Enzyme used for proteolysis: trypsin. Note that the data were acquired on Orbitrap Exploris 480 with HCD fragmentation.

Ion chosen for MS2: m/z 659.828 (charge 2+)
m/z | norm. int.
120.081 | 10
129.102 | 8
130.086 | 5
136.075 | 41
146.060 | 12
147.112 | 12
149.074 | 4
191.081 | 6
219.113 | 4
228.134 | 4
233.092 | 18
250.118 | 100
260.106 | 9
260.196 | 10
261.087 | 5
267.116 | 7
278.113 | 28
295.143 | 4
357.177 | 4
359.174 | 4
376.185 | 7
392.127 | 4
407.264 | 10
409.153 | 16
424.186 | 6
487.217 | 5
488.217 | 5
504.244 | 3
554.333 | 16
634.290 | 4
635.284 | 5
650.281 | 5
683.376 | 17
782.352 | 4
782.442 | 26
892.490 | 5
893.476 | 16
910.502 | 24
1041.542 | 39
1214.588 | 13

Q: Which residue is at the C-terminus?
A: Lysine, i.e. K.

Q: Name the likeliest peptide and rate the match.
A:
1. NYMQVEFFLK (99%)

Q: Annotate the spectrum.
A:
120.081 immonium F
129.102 y1-H2O
130.086 y1-NH3
136.075 immonium Y
147.112 y1
228.134 internal QV
250.118 a2
260.106 internal MQ
260.196 y2
261.087 b2-NH3
278.113 b2
295.143 internal FF
357.177 internal QVE
359.174 internal MQV
376.185 internal VEF
392.127 b3-NH3
407.264 y3
409.153 b3
424.186 internal EFF
488.217 internal MQVE
504.244 internal QVEF
554.333 y4
683.376 y5
782.442 y6
892.490 y7-H2O
893.476 y7-NH3
910.502 y7
1041.542 y8

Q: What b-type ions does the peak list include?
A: b2 and b3.

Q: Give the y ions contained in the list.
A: y1, y2, y3, y4, y5, y6, y7 and y8.

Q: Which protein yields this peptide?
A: Seed linoleate 13S-lipoxygenase-1 (LOX1.1, P08170, Glycine max), residues 101 to 110 (shared; other genes: 3).

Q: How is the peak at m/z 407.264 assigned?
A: The identity of the m/z 407.264 peak is y3: the last 3 residues (FLK), charge 1+.